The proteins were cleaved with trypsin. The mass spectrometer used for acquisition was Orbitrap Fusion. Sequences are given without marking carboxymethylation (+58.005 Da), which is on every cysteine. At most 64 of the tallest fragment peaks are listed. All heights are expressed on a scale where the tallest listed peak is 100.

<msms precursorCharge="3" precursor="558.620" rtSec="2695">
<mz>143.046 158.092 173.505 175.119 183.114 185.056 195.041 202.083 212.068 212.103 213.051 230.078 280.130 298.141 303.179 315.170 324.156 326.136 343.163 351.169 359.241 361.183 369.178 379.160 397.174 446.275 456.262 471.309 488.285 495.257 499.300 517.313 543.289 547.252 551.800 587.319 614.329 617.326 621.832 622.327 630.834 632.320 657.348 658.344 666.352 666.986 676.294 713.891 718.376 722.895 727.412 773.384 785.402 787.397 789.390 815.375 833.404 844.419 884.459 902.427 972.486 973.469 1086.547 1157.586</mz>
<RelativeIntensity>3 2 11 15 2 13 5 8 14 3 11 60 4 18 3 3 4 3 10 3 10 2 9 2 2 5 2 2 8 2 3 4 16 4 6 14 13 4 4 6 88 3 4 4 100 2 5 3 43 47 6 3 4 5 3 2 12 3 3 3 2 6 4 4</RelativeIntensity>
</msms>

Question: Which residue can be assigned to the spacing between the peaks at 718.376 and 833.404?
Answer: Between the peaks lies a gap of 115.028, matching aspartate (D), for which the residue mass is 115.027.

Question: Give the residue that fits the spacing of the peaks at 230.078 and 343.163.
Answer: A difference of 113.085 is observed; it matches leucine or isoleucine (L/I), residue mass 113.084.

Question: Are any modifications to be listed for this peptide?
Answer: Nope.

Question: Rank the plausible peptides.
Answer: DNLASALRDTEEALR
Posterior probability: 0.99

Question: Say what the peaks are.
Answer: y1 175.119, y3 359.241, y4 488.285, y5 617.326, y6 718.376, y7 833.404, y8++ 495.257, y9++ 551.800, y10++ 587.319, y11++ 630.834, y12++ 666.352, y13++ 722.895, b2 230.078, b3 343.163, y1-NH3 158.092, y8-NH3 972.486, y9-NH3++ 543.289, y11-H2O++ 621.832, y12-H2O++ 657.348, y13-H2O++ 713.891, b2-H2O 212.068, b2-NH3 213.051, b3-NH3 326.136, b4-NH3 397.174, a2 202.083, a3 315.170, int. ALRD 456.262

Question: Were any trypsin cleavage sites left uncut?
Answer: No cut occurred after R8, so the count is 1.

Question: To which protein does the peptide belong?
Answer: Paramyosin (MEDL_24660, A0A8S3RM96), residues 464 to 478.